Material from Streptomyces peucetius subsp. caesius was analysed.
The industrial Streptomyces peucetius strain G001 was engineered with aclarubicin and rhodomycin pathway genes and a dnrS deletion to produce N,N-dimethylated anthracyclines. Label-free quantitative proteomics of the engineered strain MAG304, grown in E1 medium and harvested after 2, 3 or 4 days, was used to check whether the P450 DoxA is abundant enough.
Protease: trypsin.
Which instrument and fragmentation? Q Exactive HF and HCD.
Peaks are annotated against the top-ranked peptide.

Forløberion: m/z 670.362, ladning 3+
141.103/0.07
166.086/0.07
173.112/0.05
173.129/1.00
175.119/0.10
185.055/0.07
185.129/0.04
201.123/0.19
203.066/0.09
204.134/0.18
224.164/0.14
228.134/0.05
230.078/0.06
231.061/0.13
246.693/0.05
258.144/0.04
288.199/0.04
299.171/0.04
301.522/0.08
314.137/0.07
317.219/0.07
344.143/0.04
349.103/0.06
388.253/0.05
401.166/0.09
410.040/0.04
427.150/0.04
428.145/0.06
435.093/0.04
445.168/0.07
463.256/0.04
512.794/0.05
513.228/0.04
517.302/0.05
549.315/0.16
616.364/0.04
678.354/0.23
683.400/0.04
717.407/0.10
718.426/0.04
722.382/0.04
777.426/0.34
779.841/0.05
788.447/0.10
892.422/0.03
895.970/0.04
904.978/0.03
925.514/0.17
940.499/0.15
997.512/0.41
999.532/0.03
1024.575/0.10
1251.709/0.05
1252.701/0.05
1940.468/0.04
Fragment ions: none
Matches: not identified